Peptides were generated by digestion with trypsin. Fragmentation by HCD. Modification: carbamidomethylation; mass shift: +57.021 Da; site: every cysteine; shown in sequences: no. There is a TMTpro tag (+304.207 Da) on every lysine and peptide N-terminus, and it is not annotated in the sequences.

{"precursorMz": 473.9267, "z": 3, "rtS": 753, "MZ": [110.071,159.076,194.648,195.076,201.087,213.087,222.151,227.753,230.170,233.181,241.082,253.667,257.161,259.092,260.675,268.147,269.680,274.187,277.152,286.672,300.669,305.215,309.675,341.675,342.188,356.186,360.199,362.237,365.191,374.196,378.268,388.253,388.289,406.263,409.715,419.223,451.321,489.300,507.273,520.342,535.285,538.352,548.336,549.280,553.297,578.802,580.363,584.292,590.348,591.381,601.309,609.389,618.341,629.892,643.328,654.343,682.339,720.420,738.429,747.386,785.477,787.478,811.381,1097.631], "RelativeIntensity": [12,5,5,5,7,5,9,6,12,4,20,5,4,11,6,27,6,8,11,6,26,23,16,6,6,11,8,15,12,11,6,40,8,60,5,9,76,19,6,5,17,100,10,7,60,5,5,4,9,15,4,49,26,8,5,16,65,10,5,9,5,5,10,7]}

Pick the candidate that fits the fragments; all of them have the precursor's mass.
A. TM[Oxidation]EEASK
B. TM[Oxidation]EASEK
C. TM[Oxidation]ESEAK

Candidate A: TM[Oxidation]EEASK.

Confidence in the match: almost certain, 99%
What each peak is:
ion	m/z
y1	451.321
y2	538.352
y2++	269.680
y3	609.389
y4	738.429
b1	406.263
b2	553.297
b3	682.339
b4	811.381
y2-H2O	520.342
y2-H2O++	260.675
y3-H2O	591.381
y4-H2O	720.420
b2-CH4SO	489.300
b2-H2O	535.285
b3-CH4SO	618.341
b4-CH4SO	747.386
a1	378.268
a3	654.343
internal AS	159.076
internal EA	201.087
internal EE-H2O	241.082
internal EE	259.092
intact tag	305.215